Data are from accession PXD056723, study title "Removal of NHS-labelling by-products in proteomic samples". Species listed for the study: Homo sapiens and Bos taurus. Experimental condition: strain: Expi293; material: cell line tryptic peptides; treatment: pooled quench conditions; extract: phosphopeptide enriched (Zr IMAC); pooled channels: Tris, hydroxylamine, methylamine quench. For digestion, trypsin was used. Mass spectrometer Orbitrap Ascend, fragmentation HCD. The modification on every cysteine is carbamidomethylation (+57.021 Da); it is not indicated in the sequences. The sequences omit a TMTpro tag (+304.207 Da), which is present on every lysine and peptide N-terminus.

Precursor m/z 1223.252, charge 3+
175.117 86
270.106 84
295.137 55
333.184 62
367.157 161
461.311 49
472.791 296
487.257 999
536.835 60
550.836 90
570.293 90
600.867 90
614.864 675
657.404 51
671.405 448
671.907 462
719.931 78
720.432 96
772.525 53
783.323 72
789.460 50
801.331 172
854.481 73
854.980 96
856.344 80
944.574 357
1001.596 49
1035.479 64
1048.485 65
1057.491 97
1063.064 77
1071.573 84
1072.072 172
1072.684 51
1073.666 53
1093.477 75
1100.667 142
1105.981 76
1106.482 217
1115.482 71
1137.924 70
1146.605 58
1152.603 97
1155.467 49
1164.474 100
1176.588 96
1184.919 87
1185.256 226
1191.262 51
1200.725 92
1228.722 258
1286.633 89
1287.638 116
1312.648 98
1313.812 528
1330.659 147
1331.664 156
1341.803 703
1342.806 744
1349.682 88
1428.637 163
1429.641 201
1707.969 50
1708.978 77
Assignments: 175.117 -> y1, 333.184 -> y3, 487.257 -> y5, 856.344 -> y8, 1428.637 -> y14, 461.311 -> b1, 772.525 -> b4, 944.574 -> b6, 472.791 -> b6²⁺, 1001.596 -> b7, 1100.667 -> b8, 550.836 -> b8²⁺, 1228.722 -> b9, 614.864 -> b9²⁺, 1341.803 -> b10, 671.405 -> b10²⁺, 719.931 -> b11²⁺, 1707.969 -> b14, 854.481 -> b14²⁺, 570.293 -> y6-H3PO4, 1176.588 -> y12-H3PO4, 1330.659 -> y14-H3PO4, 1155.467 -> y22-NH3²⁺, 1071.573 -> b18-H3PO4²⁺, 1200.725 -> a9, 1313.812 -> a10, 270.106 -> internal-PGD, 367.157 -> internal-PPGD, 671.907 -> b10²⁺ isotope, 720.432 -> b11²⁺ isotope, 854.980 -> b14²⁺ isotope, 1072.072 -> b18-H3PO4²⁺ isotope, 1331.664 -> y14-H3PO4 isotope, 1342.806 -> b10 isotope, 1429.641 -> y14 isotope, 1708.978 -> b14 isotope
Best candidate: RVVLGDGVQLPPGDYSTT[Phospho]PGGTLFSTT[Phospho]PGGTR - 0.60 or RVVLGDGVQLPPGDYS[Phospho]TTPGGTLFSTT[Phospho]PGGTR - 0.20 or RVVLGDGVQLPPGDYST[Phospho]TPGGTLFSTT[Phospho]PGGTR - 0.05
Source protein: Eukaryotic translation initiation factor 4E-binding protein 1 (EIF4EBP1, Q13541); Species: Homo sapiens